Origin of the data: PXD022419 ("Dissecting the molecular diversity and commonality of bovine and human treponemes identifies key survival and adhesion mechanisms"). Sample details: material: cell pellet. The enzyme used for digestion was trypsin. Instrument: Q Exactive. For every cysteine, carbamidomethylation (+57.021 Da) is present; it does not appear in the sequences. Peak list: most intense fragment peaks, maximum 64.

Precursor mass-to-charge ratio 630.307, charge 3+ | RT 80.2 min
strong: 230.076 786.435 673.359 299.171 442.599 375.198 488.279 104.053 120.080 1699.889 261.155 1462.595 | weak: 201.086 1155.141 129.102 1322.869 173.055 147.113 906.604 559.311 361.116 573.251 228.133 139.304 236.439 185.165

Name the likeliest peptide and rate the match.
DGGMAEASVDAVINALNNK
ID confidence: 0.99

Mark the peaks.
104.053,Imm-M
129.102,y1-H2O
147.113,y1
173.055,b2
201.086,int(AE)
228.133,int(IN)
230.076,b3
261.155,y2
299.171,int(INA)
361.116,b4
375.198,y3
488.279,y4
559.311,y5
673.359,y6
786.435,y7

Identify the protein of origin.
Fibronectin type-III domain-containing protein (HMPREF9195_00674, A0AA87NW58, Treponema medium), residues 365 to 383.

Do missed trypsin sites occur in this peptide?
No.

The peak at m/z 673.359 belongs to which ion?
That's y6 at m/z 673.359, in other words the last 6 residues (NALNNK), charge 1+.